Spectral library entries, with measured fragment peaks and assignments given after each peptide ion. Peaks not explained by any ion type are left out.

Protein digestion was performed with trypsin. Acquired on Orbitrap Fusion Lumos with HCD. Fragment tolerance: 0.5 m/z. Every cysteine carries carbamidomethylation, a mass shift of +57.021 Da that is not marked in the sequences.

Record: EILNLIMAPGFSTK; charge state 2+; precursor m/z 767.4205
215.2 = 28 [a2], 243.1 = 19 [b2]
335.3 = 8 [y3], 338.2 = 7 [b3-H2O]
356.2 = 6 [b3], 452.3 = 9 [b4-H2O]
453.2 = 9 [b4-NH3], 470.3 = 19 [b4]
471.3 = 4 [b4 isotope], 482.2 = 7 [y4]
565.4 = 14 [b5-H2O], 583.3 = 15 [b5]
584.3 = 4 [b5 isotope], 618.3 = 9 [y6-H2O]
636.4 = 100 [y6], 637.3 = 27 [y6 isotope]
689.5 = 4 [y7-H2O], 696.4 = 3 [b6]
707.4 = 36 [y7], 708.4 = 10 [y7 isotope]
820.4 = 3 [y8-H2O], 838.4 = 61 [y8]
839.5 = 25 [y8 isotope], 951.6 = 60 [y9]
952.6 = 22 [y9 isotope], 1064.6 = 15 [y10]
1065.7 = 6 [y10 isotope], 1178.7 = 16 [y11]
1179.6 = 9 [y11 isotope], 1291.9 = 8 [y12]
Chance of being right: 0.99

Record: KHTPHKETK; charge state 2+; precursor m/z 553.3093
248.2 = 28 [y2 or b2-H2O], 266.2 = 22 [b2]
367.1 = 21 [b3], 489.5 = 82 [y8++]
505.3 = 27 [y4], 544.6 = 100 [precursor-H2O++]
739.5 = 68 [y6], 740.5 = 23 [y6 isotope]
840.5 = 56 [y7], 841.5 = 29 [y7 isotope]
Chance of being right: 0.99